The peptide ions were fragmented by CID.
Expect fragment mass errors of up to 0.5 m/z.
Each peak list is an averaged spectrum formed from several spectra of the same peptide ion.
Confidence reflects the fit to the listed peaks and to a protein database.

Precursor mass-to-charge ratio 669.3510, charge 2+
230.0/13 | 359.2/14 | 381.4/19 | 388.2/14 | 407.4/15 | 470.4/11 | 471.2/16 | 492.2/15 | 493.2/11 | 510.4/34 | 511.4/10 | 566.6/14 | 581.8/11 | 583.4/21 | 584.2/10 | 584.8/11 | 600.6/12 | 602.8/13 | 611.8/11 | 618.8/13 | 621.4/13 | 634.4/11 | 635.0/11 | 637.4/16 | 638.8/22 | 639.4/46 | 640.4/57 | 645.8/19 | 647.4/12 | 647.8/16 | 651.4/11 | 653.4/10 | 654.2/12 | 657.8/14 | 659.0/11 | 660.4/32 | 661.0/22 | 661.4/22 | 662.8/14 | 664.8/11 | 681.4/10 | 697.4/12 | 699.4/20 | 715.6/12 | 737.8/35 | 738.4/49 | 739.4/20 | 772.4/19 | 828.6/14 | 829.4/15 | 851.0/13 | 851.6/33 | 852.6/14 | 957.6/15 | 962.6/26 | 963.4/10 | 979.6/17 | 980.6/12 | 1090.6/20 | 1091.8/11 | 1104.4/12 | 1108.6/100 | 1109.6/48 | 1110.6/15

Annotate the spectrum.
- b3+, 359.2
- y3+, 381.4
- b4-NH3+, 470.4
- y4+, 510.4
- y4+ isotope, 511.4
- b5-NH3+, 583.4
- b5+, 600.6
- y5-H2O+, 621.4
- y5+, 639.4
- precursor-H2O++, 660.4
- b6-H2O+, 681.4
- b6+, 699.4
- y6+, 738.4
- y6+ isotope, 739.4
- b7+, 828.6
- y7+, 851.6
- y7+ isotope, 852.6
- b8+, 957.6
- y8-NH3+, 962.6
- y8-NH3+ isotope, 963.4
- y8+, 979.6
- y8+ isotope, 980.6
- y9-H2O+, 1090.6
- y9+, 1108.6
- y9+ isotope, 1109.6

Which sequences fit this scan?
TKEQIVEEFSK
Confidence: 99%

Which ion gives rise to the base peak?
m/z 1108.6 is due to y9+, that is, the last 9 residues (EQIVEEFSK), charge 1+.